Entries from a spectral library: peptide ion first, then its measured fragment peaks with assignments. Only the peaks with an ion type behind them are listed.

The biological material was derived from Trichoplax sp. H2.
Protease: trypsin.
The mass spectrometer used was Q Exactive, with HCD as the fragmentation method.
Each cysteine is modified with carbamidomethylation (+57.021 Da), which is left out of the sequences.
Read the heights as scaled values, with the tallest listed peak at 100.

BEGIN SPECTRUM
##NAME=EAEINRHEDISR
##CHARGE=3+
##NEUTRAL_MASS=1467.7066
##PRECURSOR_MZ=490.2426
mz	I(rel)	ion
102.055	61	a_1
110.072	68	imm. H
173.092	38	a_2
175.119	100	y_1
183.076	36	b_2-18
201.087	19	b_2
375.234	62	y_3
484.237	81	prec-18^3
484.573	100	prec-18^3 13C
513.758	33	y_8^2
570.299	34	y_9^2
619.303	20	y_5
634.819	70	y_10^2
670.337	22	y_11^2
END SPECTRUM
Confidence in the match: firm